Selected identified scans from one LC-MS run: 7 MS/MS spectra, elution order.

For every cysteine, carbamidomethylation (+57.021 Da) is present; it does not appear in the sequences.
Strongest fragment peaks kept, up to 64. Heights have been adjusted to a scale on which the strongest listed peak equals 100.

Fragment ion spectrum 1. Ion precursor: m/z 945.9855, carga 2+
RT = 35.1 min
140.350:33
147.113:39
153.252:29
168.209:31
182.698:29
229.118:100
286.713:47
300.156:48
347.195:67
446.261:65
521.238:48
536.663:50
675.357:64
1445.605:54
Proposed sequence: LDASDKASSEVLTQVAEK, 90%
Error: -0.9 ppm
Order not fixed by the main ion series: L1-D2, S4-Q14, A16-E17
Interpreted peaks:
147.113  y1
347.195  y3
446.261  y4
229.118  b2
300.156  b3

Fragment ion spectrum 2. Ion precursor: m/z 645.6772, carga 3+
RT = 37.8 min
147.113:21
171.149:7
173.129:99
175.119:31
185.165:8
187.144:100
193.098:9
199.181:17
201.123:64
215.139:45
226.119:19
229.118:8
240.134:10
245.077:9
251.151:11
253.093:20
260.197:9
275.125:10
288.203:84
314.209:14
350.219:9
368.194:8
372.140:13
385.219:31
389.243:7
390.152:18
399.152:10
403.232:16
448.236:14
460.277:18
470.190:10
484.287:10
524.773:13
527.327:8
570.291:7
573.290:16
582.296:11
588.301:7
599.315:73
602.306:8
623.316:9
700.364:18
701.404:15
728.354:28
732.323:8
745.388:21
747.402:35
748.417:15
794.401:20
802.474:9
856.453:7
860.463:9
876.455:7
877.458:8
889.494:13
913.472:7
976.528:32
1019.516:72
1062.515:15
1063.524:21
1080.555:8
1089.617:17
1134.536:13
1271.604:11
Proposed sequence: TLVVIHHDPQYLDDIR with an M+1 precursor, 99%
Order not fixed by the main ion series: T1-L2, V4-H6, P9-Q10, Y11-D13
Interpreted peaks:
175.119  y1
288.203  y2
403.232  y3
794.401  y6
1019.516  y8
1134.536  y9
1271.604  y10
215.139  b2
314.209  b3
385.219  y3-H2O
187.144  a2
350.219  int. VIH
390.152  int. HHD
732.323  int. PQYLDD

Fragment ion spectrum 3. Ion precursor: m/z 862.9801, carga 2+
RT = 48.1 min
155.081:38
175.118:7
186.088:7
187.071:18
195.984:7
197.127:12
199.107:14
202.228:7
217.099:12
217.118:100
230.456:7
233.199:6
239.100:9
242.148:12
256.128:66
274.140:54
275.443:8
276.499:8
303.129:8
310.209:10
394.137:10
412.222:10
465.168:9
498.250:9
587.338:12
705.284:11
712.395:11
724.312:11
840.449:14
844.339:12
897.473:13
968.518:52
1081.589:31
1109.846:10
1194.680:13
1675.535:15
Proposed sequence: KVIQNEGAGALLTGVGPT, 90%
Error: -0.7 ppm
Order not fixed by the main ion series: K1-E6, G7-A8, T13-V15, P17-T18
Interpreted peaks:
217.118  y2
274.140  y3
712.395  b6
840.449  b8
897.473  b9
968.518  b10
1081.589  b11
1194.680  b12
199.107  y2-H2O
256.128  y3-H2O
412.222  y5-H2O
155.081  int. GP
186.088  int. GAG
187.071  int. EG
242.148  int. IQ

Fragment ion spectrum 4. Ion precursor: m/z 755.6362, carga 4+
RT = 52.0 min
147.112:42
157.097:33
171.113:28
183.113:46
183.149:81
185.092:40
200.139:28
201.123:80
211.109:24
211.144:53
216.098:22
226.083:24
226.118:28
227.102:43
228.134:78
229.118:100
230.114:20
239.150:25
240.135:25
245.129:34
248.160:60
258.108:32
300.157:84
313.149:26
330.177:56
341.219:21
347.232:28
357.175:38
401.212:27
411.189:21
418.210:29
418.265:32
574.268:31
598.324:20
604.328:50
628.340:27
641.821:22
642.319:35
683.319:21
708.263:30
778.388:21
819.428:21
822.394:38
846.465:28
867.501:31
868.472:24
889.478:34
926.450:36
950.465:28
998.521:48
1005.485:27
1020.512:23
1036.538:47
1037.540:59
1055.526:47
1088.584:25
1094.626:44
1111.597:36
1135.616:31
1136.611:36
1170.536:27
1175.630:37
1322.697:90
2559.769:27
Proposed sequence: INEQKPEPSPSGGFGAVFSELNKGEAVTK with an M+2 precursor, 90%
Order not fixed by the main ion series: I1-N2, Q4-V17, E20-L21, N22-K23, G24-E25
Interpreted peaks:
147.112  y1
248.160  y2
347.232  y3
418.265  y4
604.328  y6
846.465  y8
1088.584  y10
1175.630  y11
1322.697  y12
228.134  b2
357.175  b3
201.123  y4-NH3++
211.109  b2-NH3
822.394  b7-NH3
200.139  a2
258.108  int. GEA
300.157  int. EAV
411.189  int. PEPS

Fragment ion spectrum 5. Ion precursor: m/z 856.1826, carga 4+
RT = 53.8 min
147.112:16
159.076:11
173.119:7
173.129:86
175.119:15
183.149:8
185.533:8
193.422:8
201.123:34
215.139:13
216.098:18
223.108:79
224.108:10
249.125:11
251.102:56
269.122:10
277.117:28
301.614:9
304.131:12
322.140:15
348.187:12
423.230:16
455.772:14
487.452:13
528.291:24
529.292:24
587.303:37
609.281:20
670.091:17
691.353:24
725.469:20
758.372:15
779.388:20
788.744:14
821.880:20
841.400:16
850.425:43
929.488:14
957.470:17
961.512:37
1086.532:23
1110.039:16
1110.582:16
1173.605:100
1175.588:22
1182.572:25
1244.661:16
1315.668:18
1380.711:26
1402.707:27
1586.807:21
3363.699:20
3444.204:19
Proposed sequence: SYITGYSASQADVVTYKALSAAPDAAKYPNAAR with an M+1 precursor, 90%
Order not fixed by the main ion series: S1-Y2, I3-K17, A18-L19, P23-D24, A25-K27, P29-A32
Interpreted peaks:
175.119  y1
528.291  y5
691.353  y6
961.512  y9
1173.605  y11
587.303  y11++
1244.661  y12
1315.668  y13
1402.707  y14
1586.807  y16
251.102  b2
223.108  a2
304.131  int. TGY-H2O
322.140  int. TGY
224.108  a2 isotope
529.292  y5 isotope

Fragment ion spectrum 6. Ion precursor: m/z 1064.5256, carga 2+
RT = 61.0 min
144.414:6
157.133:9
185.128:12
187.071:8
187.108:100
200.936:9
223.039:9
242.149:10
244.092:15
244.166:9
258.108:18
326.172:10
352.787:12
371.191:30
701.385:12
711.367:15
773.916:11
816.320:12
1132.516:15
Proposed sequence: LAGEIEFENEVKENEPLPA, 90%
Error: -0.3 ppm
Order not fixed by the main ion series: L1-A2, I5-E10, V11-L17, P18-A19
Interpreted peaks:
187.108  y2
185.128  b2
242.149  b3
371.191  b4
1132.516  b10
157.133  a2
187.071  int. GE
244.092  int. EN
258.108  int. AGE

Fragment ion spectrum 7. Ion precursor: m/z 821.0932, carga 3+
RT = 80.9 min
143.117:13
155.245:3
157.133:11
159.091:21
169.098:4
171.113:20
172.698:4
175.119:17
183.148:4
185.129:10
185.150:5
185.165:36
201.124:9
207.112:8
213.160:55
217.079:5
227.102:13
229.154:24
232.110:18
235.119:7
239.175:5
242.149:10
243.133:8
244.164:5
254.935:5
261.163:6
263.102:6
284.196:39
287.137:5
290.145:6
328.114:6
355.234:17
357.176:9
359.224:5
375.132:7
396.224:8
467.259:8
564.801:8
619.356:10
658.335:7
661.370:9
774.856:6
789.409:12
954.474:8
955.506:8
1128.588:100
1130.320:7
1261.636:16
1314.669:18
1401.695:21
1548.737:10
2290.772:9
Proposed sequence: VLAVAIETDFSWPEIEELKDR with an M+1 precursor, 90%
Order not fixed by the main ion series: V1-L2, V4-F10, P13-I15, E16-K19
Interpreted peaks:
175.119  y1
290.145  y2
789.409  y6
1128.588  y9
564.801  y9++
1314.669  y10
1401.695  y11
213.160  b2
284.196  b3
185.165  a2
143.117  int. AV-CO
157.133  int. LA-CO
171.113  int. AV
185.129  int. LA
217.079  int. TD
227.102  int. PE
242.149  int. AVA
243.133  int. IE
263.102  int. DF
355.234  int. LAVA
159.091  imm W

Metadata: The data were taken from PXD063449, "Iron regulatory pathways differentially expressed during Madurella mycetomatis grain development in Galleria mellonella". The sample originates from Madurella mycetomatis. Digest: trypsin. Instrument: Q Exactive (fragmentation by HCD).